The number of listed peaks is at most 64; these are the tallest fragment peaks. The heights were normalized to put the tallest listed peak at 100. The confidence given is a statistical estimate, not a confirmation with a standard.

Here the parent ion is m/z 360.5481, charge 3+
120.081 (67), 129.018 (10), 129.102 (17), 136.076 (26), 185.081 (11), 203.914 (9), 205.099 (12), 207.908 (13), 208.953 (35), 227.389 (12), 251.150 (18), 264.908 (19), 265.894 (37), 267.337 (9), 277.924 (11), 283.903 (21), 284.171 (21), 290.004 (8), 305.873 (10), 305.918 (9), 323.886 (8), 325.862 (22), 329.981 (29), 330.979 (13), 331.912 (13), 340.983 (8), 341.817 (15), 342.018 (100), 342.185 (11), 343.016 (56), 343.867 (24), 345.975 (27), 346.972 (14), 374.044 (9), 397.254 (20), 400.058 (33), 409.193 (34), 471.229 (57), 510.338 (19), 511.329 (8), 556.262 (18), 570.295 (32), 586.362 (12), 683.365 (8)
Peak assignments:
284.171,y2
397.254,y3
510.338,y4
342.185,b3
471.229,b4
570.295,b5
129.102,y1-H2O
Top hit: NRAEVILHK
Assignment confidence: 99%
Elemental formula: C47H82N16O13
Calculated mass: 1078.6247 Da
Precursor error: -2.1 ppm
Matched intensity: 18%
Cleavages seen: 5 of 8
From protein: Pantothenate kinase (coaA, Q04L73)
Taxon: Streptococcus pneumoniae
Order not shown by the fragments: N1-A3, H8-K9

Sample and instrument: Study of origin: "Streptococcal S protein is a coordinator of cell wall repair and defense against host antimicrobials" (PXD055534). Species of origin: Streptococcus pneumoniae D39. Sample conditions: strain: D39; material: cell lysate; medium: C+Y medium; time: exponential phase (OD600 0.2); extract: GFP-Trap pull-down. Protease for the digest: trypsin. The measurements were made on Orbitrap Exploris 480.